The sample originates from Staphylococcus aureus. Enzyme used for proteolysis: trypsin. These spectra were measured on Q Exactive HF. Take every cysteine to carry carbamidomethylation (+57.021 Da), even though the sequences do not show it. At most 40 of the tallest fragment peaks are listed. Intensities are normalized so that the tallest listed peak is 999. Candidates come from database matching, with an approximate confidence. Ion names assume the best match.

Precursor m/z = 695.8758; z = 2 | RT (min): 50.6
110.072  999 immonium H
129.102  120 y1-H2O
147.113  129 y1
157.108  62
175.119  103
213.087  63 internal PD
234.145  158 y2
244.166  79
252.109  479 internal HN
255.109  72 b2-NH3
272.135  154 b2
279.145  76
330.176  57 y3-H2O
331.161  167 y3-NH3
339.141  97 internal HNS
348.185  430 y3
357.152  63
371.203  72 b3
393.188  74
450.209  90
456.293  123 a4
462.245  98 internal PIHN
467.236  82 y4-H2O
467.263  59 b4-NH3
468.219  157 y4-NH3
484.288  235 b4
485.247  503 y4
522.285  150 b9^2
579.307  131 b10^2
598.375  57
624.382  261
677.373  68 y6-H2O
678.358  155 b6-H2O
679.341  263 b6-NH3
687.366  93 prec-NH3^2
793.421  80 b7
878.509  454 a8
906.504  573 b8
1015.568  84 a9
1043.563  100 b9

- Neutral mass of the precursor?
  Evaluating 2 × (m/z − 1.00728) gives 1389.737 Da.

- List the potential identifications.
  RDVLPDPIHNSK
Probability correct: 0.99
Alternatives: none close

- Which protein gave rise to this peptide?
  Small ribosomal subunit protein uS7 (rpsG, P66615), residues 10 to 21.

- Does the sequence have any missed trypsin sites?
  1 in total, after R1.